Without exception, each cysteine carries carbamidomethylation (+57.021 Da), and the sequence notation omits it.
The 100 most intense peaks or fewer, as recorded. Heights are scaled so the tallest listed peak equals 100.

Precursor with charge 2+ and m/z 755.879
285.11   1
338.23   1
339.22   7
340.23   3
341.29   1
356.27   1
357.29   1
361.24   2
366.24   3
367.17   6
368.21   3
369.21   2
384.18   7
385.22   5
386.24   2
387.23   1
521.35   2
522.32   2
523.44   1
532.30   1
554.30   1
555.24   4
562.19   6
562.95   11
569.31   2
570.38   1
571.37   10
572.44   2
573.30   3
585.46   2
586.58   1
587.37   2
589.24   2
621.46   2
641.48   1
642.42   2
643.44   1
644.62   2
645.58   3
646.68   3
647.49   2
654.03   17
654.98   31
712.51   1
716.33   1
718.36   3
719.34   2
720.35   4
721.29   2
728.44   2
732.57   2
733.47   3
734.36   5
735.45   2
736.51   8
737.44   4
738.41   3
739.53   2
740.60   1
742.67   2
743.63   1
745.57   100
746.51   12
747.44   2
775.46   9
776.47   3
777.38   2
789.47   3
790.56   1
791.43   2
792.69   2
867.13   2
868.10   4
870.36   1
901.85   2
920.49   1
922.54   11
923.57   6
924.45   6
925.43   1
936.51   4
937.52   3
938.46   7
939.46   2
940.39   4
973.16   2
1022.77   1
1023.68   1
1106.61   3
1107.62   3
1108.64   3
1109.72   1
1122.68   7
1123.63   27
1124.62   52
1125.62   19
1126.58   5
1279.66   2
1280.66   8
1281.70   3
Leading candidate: unknown
Measured neutral mass: 1509.743 Da

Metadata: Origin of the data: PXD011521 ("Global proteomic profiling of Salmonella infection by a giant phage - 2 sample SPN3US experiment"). The study profiles the proteome of Salmonella enterica serovar Typhimurium cells infected with the giant phage SPN3US. It compares them with an uninfected culture at 20 minutes post infection. Each sample's gel lane was cut into six slices that were analysed separately. Cells pelleted and boiled in SDS buffer; SDS-PAGE with six gel slices per lane; TCEP reduction, iodoacetamide alkylation, trypsin digestion; label-free HPLC-ESI-MS/MS on an LTQ Orbitrap Velos Pro. Digestion protease: trypsin. Note that the instrument was LTQ Orbitrap Velos. Low-resolution MS/MS; allow 0.5 m/z on fragment masses.